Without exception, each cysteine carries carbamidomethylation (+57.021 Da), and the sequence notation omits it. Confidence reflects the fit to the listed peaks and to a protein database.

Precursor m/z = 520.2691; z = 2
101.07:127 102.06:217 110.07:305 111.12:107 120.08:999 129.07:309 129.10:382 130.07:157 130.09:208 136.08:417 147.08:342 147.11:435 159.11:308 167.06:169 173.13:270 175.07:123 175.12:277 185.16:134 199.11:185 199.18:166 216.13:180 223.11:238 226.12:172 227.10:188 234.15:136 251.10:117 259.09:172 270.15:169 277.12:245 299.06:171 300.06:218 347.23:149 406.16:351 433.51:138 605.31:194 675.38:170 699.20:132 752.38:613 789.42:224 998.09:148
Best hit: SSIFEEISK, probability 99%
Chemical formula: C46H74N10O17
Calculated monoisotopic mass: 1038.5233 Da
Precursor mass error: +0.3 ppm
Explained intensity: 46%
Organism: Homo sapiens
Observed mass: 1038.524 Da
Residues whose order the peaks leave open: none
What each peak is: 120.08 [imm F] | 752.38 [y6] | 147.11 [y1] | 129.10 [y1-H2O] | 406.16 [int FEE] | 147.08 [a2] | 102.06 [imm E] | 130.09 [y1-NH3] | 605.31 [y5] | 216.13 [y2-H2O] | 270.15 [b3-H2O] | 347.23 [y3] | 234.15 [y2] | 175.07 [b2]

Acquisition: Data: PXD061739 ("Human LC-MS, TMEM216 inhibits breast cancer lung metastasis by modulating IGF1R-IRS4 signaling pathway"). Material from Homo sapiens was analysed. The study examines how TMEM216 restrains breast cancer lung metastasis through IGF1R-IRS4 signaling. To find TMEM216-associated proteins, Flag-tagged TMEM216 was expressed in 293FT cells, affinity-purified, and the eluate was resolved by SDS-PAGE and analyzed by mass spectrometry. Only a single run is deposited. Experimental condition: strain: 293FT; material: cells; genotype: Flag-TMEM216 expression; treatment: Flag pull-down, bait TMEM216; extract: anti-Flag affinity eluate, SDS-PAGE gel band. enzyme=trypsin. Instrument: Q Exactive, HCD.